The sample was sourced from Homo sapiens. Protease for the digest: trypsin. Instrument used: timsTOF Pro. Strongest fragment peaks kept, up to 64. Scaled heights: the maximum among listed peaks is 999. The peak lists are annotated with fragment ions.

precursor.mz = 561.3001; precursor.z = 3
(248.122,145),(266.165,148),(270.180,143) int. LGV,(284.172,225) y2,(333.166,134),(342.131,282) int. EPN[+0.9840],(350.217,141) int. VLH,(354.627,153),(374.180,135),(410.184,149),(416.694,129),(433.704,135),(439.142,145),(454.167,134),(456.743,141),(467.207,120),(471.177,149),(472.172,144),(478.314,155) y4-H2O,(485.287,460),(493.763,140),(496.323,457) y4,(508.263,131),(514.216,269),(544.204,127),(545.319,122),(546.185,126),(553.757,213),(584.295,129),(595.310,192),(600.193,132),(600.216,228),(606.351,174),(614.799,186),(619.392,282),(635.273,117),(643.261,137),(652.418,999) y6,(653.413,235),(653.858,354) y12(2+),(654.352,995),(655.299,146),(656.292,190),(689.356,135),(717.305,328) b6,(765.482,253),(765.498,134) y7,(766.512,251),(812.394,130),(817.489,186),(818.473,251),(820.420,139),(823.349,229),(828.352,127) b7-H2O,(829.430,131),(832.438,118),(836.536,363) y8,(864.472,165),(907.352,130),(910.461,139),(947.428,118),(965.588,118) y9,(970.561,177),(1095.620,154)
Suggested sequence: VFEPN[+0.9840]EEALGVVLHK (probable, 90%)
Mods: deamidation on N5
Calculated monoisotopic mass: 1680.8723 Da
Mass error: +3.7 ppm
Matched intensity: 29%
Bonds covered: 7 of 14
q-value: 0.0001
Source protein: Mitochondrial import inner membrane translocase subunit TIM44 (TIMM44, O43615)
Location: 223-237
Organism: Homo sapiens
Observed mass: 1680.878 Da